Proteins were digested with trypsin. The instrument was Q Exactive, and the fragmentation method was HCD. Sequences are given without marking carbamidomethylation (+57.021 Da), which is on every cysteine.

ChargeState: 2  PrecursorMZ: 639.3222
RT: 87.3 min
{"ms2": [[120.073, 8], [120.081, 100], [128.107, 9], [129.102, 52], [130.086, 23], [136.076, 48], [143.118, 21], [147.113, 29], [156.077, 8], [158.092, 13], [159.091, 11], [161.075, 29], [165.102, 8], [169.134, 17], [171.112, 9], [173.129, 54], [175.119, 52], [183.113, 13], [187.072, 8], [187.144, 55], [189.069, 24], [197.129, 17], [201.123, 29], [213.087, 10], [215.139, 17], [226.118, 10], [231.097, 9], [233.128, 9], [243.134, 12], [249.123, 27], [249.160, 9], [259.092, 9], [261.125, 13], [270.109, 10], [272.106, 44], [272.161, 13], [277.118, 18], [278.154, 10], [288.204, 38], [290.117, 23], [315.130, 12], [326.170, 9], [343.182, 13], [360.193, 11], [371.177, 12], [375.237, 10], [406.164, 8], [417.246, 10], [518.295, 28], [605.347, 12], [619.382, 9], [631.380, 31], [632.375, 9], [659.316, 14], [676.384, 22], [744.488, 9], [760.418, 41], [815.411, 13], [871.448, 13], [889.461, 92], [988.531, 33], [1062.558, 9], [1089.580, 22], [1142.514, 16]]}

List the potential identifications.
  GMTVEELTELR, 99%

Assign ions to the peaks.
y7 at 889.461 | y1 at 175.119 | b3-H2O at 272.106 | y6 at 760.418 | y2 at 288.204 | y8 at 988.531 | y5 at 631.380 | a2 at 161.075 | y4 at 518.295 | b2 at 189.069 | b3 at 290.117 | y9 at 1089.580 | y7-H2O at 871.448 | y1-NH3 at 158.092 | b4-H2O at 371.177 | y3 at 417.246

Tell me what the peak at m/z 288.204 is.
Ion: y2. m/z: 288.204. Corresponds to the last 2 residues (LR), charge 1+.